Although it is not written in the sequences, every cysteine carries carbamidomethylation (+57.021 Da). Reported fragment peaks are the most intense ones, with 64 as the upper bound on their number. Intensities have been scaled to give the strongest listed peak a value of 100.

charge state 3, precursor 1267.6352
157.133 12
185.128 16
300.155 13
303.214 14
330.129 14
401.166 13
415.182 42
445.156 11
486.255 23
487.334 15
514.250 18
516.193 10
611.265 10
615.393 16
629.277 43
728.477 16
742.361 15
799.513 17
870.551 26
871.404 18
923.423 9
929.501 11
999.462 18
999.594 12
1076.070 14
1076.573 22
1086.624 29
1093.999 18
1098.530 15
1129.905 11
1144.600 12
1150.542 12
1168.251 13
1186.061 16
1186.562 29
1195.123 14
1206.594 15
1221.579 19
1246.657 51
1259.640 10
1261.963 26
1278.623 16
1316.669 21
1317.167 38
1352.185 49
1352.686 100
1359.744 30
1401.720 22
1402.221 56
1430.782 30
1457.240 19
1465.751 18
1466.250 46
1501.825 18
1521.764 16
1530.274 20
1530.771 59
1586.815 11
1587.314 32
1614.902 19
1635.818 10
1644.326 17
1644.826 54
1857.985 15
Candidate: LADDVDLEQVANETHGHVGADLAALCSEAALQAIRK - near certain, 99%
Formula: C160H262N48O57S
Calculated mass: 3799.8799 Da
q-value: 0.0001
Protein: Transitional endoplasmic reticulum ATPase (VCP, P55072)
Observed mass: 3799.884 Da
Residues the ladder does not order: L1-A2, G16-V18, G19-D21, A33-I34, R35-K36
Ions assigned:
303.21,y2
487.33,y4
615.39,y5
728.48,y6
799.51,y7
870.55,y8
999.59,y9
1086.62,y10
1246.66,y11
1359.74,y12
1430.78,y13
1501.83,y14
1614.90,y15
1857.99,y18
929.50,y18(2+)
1076.07,y21(2+)
1144.60,y22(2+)
1195.12,y23(2+)
1259.64,y24(2+)
1316.67,y25(2+)
1352.19,y26(2+)
1401.72,y27(2+)
1465.75,y28(2+)
1530.27,y29(2+)
1586.82,y30(2+)
1644.33,y31(2+)
185.13,b2
300.16,b3
415.18,b4
514.25,b5
629.28,b6
742.36,b7
871.40,b8
999.46,b9
1098.53,b10
1094.00,b21(2+)
1150.54,b22(2+)
1186.06,b23(2+)
1221.58,b24(2+)
1457.24,y28-NH3(2+)
1521.76,y29-NH3(2+)
1635.82,y31-NH3(2+)
611.27,b6-H2O
157.13,a2
486.26,a5
1261.96,precursor-NH3(3+)
330.13,int. DDV
401.17,int. ADDV
445.16,int. DDVD
1076.57,y21(2+)+i
1186.56,b23(2+)+i
1317.17,y25(2+)+i
1352.69,y26(2+)+i
1402.22,y27(2+)+i
1466.25,y28(2+)+i
1530.77,y29(2+)+i
1587.31,y30(2+)+i
1644.83,y31(2+)+i

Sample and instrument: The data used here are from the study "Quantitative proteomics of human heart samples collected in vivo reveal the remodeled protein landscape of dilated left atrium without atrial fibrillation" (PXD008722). organism=Homo sapiens. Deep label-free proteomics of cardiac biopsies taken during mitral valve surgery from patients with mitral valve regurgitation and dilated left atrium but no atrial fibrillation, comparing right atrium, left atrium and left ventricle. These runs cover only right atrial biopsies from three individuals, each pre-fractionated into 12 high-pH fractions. Sample conditions: material: right atrium biopsy; clinical group: mitral valve regurgitation; fraction: 8. Digested with trypsin. Setup: Q Exactive, HCD.